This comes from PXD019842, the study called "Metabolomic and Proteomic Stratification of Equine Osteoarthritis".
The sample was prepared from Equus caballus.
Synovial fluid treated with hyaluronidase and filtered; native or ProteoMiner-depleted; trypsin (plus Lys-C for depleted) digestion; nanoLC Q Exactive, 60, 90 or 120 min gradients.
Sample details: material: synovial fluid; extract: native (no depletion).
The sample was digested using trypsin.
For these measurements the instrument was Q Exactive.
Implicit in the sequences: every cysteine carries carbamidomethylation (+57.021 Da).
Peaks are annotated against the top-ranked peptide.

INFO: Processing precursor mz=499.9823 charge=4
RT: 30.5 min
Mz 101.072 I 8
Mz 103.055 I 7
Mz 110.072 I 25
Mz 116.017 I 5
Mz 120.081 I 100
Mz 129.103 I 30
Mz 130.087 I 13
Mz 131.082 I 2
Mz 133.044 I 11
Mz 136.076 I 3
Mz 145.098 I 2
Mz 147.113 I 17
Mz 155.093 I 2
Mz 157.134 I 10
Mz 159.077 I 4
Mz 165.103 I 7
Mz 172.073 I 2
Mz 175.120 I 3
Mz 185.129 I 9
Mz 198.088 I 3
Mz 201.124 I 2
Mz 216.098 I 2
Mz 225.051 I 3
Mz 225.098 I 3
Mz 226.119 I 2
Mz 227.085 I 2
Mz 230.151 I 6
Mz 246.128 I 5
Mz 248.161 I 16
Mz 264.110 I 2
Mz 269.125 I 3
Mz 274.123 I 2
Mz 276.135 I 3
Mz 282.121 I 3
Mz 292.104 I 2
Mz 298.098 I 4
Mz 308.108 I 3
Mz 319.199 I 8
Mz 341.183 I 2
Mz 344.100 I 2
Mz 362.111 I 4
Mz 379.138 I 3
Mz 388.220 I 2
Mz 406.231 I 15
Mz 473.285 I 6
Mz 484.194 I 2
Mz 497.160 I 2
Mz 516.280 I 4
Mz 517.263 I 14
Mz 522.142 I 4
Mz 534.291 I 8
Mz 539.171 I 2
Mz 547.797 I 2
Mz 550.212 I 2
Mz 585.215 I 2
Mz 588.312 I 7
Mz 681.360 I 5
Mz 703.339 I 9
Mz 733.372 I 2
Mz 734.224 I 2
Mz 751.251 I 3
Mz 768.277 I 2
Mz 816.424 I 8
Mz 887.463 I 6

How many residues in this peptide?
Its length is 17 residues.

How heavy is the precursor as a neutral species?
The neutral mass is 1995.900 Da, from (m/z − 1.00728) × 4.

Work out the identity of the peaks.
101.072: imm. Q
110.072: imm. H
120.081: imm. F
129.103: y1-18
130.087: y1-17
131.082: int. SA-28
133.044: imm. C(cam)
147.113: y1
159.077: int. SA
172.073: b2
198.088: int. QS-18
216.098: int. QS
225.098: int. SH
230.151: y2-18
246.128: int. CL-28
248.161: y2
264.110: int. GSH-18
274.123: int. CL
276.135: int. FQ
282.121: int. GSH
298.098: int. HC
308.108: int. FC
319.199: y3
341.183: y6^2
379.138: b4-17
388.220: y4-18
406.231: y4
516.280: y5-18
517.263: y5-17
534.291: y5
539.171: b5-17
681.360: y6
751.251: b7-17
768.277: b7

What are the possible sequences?
NGSHCPDKFCLFQSATK (0.99)

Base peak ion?
The peak at m/z 120.081 is the ion imm. F, which here means the immonium ion of phenylalanine.

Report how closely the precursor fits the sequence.
Since the calculated m/z is 499.9806, the error works out to +3.5 ppm.